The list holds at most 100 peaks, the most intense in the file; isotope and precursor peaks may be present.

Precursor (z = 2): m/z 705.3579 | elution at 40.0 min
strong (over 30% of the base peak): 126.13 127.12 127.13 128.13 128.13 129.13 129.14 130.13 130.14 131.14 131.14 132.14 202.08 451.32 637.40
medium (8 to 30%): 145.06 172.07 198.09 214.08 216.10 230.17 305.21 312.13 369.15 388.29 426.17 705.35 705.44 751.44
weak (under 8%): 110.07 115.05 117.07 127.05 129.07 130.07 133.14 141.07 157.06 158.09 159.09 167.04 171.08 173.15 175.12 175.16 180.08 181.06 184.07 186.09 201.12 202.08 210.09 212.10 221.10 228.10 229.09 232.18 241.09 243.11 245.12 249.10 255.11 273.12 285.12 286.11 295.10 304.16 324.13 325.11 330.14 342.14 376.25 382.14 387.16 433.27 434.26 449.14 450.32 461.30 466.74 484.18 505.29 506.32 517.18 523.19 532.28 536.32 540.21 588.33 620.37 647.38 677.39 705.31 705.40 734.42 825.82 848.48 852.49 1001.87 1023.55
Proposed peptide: SGGAGGGNTNWK[TMTpro] - very high
Chemical formula: C53[13C]7H93N17[15N]2O20; Precursor mass error: -0.5 ppm; Cleavages seen: 9 of 11; Residues whose order the peaks leave open: S1-G2, G7-N8
Annotation:
  115.05 internal-GG
  117.07 a2
  126.13 tag reporter
  127.12 tag reporter
  127.13 tag reporter
  128.13 tag reporter
  128.13 tag reporter
  129.07 internal-GA
  129.13 tag reporter
  129.14 tag reporter
  130.13 tag reporter
  130.14 tag reporter
  131.14 tag reporter
  131.14 tag reporter
  132.14 tag reporter
  133.14 tag reporter
  145.06 b2
  159.09 imm(W)
  172.07 internal-GN
  184.07 b3-H2O
  186.09 internal-GGA
  198.09 internal-NT-H2O
  202.08 b3
  216.10 internal-NT
  229.09 internal-GGN
  243.11 internal-GGAG
  245.12 a4
  255.11 b4-H2O
  273.12 b4
  286.11 internal-GGGN
  305.21 cleaved tag
  312.13 b5-H2O
  330.14 b5
  369.15 b6-H2O
  387.16 b6
  426.17 b7-H2O
  451.32 y1
  532.28 y7-NH3^2
  540.21 b8-H2O
  620.37 y2-NH3
  637.40 y2
  705.35 precursor^2
  734.42 y3-NH3
  751.44 y3
  852.49 y4
  1023.55 y6

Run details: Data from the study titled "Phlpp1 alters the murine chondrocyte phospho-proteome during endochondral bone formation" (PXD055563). The sample originates from Mus musculus. Sample conditions: material: chondrocytes; extract: total protein (unenriched); fraction: 08. Proteolysis: trypsin. The spectra were recorded on Orbitrap Fusion Lumos.